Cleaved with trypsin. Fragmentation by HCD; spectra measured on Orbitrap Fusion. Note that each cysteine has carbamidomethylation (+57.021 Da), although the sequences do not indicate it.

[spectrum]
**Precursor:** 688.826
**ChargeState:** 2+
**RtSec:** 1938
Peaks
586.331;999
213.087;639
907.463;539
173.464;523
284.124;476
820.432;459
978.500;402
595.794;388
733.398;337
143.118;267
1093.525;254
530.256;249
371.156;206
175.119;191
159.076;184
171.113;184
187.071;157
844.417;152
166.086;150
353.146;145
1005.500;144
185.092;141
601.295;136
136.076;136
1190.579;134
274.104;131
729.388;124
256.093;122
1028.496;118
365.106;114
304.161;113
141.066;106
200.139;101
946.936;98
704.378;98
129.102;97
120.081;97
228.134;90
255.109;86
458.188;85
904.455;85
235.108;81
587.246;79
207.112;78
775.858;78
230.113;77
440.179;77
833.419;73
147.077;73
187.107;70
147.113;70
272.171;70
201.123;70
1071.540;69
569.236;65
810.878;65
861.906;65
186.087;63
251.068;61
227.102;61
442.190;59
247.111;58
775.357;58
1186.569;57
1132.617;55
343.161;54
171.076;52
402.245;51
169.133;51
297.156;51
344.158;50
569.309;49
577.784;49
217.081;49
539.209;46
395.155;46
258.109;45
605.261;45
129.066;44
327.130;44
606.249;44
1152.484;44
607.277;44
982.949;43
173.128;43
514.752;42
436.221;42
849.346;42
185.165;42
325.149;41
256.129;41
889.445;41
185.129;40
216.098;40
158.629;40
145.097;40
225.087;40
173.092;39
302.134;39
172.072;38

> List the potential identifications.
GEPDASSFPSGGLR (0.85); GEPDASSFPSGGIR (0.15)

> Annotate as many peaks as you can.
y6: 586.331
y9: 907.463
b3: 284.124
y8: 820.432
y10: 978.500
y12++: 595.794
y7: 733.398
y11: 1093.525
internal-PDAS: 371.156
y1: 175.119
a2: 159.076
b2: 187.071
y12: 1190.579
internal-DAS: 274.104
internal-DAS-H2O: 256.093
imm. F: 120.081
internal-GGL: 228.134
internal-PDASS: 458.188
y4: 402.245
y6-NH3: 569.309
b6-H2O: 539.209
internal-PDASSF: 605.261
a3: 256.129
y9-H2O: 889.445

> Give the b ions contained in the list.
b2 and b3.